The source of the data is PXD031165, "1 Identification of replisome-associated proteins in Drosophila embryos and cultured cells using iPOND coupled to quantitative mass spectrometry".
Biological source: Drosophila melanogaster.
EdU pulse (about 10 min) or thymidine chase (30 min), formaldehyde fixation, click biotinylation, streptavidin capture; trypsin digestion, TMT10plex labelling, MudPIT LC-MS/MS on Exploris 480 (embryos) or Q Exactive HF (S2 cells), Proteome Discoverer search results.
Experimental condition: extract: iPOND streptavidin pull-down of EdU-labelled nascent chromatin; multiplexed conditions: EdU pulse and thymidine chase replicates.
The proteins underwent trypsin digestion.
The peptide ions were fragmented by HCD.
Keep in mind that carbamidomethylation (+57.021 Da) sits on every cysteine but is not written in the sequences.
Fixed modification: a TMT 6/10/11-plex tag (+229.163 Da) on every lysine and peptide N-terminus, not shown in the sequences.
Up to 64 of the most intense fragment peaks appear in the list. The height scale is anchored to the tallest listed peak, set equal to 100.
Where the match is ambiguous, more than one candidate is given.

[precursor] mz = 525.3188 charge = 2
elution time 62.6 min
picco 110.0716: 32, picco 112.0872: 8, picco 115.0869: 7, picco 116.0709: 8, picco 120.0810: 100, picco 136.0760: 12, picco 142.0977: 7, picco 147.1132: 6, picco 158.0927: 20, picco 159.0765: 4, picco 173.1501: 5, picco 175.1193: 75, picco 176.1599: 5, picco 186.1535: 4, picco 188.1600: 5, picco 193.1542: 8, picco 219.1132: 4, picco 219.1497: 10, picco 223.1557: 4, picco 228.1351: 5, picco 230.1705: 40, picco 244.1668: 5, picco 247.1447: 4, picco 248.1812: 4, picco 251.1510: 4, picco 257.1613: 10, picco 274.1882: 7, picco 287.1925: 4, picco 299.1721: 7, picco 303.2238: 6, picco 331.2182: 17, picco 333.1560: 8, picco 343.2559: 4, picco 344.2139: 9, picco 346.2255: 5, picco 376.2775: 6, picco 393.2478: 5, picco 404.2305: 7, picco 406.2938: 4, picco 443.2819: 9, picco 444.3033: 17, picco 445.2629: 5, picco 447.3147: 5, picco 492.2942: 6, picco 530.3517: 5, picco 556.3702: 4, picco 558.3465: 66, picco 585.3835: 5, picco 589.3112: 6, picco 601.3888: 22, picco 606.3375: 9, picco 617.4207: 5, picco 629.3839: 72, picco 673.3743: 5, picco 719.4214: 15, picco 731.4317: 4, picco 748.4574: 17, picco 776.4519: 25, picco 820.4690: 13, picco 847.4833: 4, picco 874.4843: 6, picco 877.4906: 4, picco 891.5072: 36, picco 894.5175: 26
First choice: TLNAFVR
Assignment confidence: 0.99
Could also be: none
Calculated mass: 1048.6232 Da; Intensity explained: 67%; Source protein: Glutamyl-tRNA(Gln) amidotransferase subunit A, mitochondrial (GatA, Q9VE09); Residues: 39-45; Species: Drosophila melanogaster
Fragment assignments:
| m/z | ion |
|---|---|
| 175.1193 | y_1 |
| 274.1882 | y_2 |
| 492.2942 | y_4 |
| 606.3375 | y_5 |
| 719.4214 | y_6 |
| 331.2182 | b_1 |
| 444.3033 | b_2 |
| 558.3465 | b_3 |
| 629.3839 | b_4 |
| 776.4519 | b_5 |
| 158.0927 | y_1-NH3 |
| 257.1613 | y_2-NH3 |
| 404.2305 | y_3-NH3 |
| 589.3112 | y_5-NH3 |
| 303.2238 | a_1 |
| 530.3517 | a_3 |
| 601.3888 | a_4 |
| 748.4574 | a_5 |
| 219.1132 | internal AF |
| 219.1497 | internal FV-CO |
| 228.1351 | internal LN |
| 247.1447 | internal FV |
| 299.1721 | internal LNA |
| 333.1560 | internal NAF |
| 112.0872 | immonium R-NH3 |
| 120.0810 | immonium F |
| 230.1705 | tag ion |